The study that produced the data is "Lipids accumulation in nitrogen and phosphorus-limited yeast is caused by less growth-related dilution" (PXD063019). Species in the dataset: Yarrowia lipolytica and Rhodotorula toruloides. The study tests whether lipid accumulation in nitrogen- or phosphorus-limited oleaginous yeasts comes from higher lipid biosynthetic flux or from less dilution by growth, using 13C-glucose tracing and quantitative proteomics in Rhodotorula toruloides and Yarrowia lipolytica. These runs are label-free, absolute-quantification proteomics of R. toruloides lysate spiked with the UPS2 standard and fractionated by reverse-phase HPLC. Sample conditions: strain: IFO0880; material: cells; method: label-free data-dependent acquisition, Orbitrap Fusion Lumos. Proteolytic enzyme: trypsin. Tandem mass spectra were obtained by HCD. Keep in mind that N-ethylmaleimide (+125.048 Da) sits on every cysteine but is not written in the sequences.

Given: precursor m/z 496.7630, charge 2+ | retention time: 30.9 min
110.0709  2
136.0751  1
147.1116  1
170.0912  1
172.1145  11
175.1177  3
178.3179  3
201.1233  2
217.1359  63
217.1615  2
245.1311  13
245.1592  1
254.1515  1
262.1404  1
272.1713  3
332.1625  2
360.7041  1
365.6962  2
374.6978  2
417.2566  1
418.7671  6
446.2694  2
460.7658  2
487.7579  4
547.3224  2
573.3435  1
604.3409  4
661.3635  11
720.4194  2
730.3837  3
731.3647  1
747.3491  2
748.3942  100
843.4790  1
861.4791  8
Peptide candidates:
  MISGGTTGLR (prob. 0.99)
Elemental formula: C40H73N13O14S
Order taken from the database: T7-L9
Annotation:
748.39,y8
217.14,a2
245.13,b2
661.36,y7
861.48,y9
604.34,y6
487.76,parent-H2O++
730.38,y8-H2O
175.12,y1
446.27,y4
547.32,y5
332.16,b3
201.12,int(IS)
374.70,y8++
365.70,y8-H2O++
843.48,y9-H2O
731.36,y8-NH3